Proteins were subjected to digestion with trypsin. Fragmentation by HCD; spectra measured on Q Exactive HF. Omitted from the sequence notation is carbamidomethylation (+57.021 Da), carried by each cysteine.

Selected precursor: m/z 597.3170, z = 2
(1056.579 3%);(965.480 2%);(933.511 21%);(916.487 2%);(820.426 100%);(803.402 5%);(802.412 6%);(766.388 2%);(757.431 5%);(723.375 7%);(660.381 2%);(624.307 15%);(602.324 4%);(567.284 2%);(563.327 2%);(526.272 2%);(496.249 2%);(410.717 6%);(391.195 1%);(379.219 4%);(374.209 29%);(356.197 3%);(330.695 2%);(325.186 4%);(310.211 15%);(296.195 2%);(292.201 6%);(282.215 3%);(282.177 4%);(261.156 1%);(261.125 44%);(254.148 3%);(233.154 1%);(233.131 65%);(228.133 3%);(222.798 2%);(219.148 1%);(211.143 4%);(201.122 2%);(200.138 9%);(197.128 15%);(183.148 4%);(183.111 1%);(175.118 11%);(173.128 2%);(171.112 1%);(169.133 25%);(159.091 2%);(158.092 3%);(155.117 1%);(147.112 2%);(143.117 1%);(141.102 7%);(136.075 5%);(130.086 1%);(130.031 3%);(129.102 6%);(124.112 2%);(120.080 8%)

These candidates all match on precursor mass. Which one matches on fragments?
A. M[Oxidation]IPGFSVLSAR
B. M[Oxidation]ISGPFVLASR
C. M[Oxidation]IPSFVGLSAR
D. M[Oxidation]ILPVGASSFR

M[Oxidation]ILPVGASSFR, option D.

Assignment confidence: secure
Labelled peaks: 175.118 (y1) | 496.249 (y4) | 567.284 (y5) | 624.307 (y6) | 723.375 (y7) | 820.426 (y8) | 410.717 (y8 2+) | 933.511 (y9) | 261.125 (b2) | 374.209 (b3) | 158.092 (y1-NH3) | 802.412 (y8-H2O) | 803.402 (y8-NH3) | 916.487 (y9-NH3) | 197.128 (b2-CH4SO) | 310.211 (b3-CH4SO) | 356.197 (b3-H2O) | 233.131 (a2) | 183.148 (int. LP-CO) | 211.143 (int. LP) | 228.133 (int. VGA) | 254.148 (int. PVG) | 325.186 (int. PVGA) | 120.080 (Imm-F)